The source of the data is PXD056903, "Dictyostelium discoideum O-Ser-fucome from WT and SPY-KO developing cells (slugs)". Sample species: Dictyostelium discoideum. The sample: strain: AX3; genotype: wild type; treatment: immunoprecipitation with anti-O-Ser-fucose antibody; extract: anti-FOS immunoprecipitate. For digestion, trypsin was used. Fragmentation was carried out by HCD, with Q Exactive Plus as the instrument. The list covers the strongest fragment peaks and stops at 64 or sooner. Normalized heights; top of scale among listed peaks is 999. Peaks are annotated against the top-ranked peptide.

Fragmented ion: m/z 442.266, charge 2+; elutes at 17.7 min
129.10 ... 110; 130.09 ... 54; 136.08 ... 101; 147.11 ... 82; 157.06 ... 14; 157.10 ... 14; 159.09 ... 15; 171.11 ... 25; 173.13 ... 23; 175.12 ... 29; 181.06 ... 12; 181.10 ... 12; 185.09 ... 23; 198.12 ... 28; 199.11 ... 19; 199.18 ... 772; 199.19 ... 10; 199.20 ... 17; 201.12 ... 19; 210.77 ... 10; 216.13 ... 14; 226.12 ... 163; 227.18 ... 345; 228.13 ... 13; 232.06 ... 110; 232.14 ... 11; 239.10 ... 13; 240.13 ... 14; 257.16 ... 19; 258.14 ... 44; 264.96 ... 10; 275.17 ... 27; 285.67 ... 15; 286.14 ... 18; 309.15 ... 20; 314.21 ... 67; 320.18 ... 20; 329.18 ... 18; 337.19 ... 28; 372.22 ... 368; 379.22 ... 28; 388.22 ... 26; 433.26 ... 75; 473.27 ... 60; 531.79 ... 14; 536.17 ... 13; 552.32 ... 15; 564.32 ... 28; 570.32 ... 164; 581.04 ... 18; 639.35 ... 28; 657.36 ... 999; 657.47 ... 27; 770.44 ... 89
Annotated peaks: 147.11 y1 +K, 275.17 y2 +Q, 372.22 y3 +P, 473.27 y4 +T, 570.32 y5 +P, 285.67 y5^2+, 657.36 y6 +S, 329.18 y6^2+, 770.44 y7 +I, 227.18 b2 +II, 314.21 b3 +S, 129.10 y1-H2O, 130.09 y1-NH3, 257.16 y2-H2O, 258.14 y2-NH3, 228.13 y4-H2O^2+, 552.32 y5-H2O, 639.35 y6-H2O, 320.18 y6-H2O^2+, 199.18 a2, 433.26 p-H2O^2+, 157.10 internal SP-CO, 171.11 internal PT-CO, 173.13 internal IS-CO, 181.10 internal PT-H2O, 185.09 internal SP, 198.12 internal PQ-CO, 199.11 internal PT, 201.12 internal IS, 226.12 internal PQ, 286.14 internal SPT
Sequence: IISPTPQK, probability 99%
PTMs: none | Chemical formula: C40H70N10O12 | Theoretical neutral mass: 882.5175 Da | Share of listed intensity explained: 86% | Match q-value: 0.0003 | Residues whose order the peaks leave open: none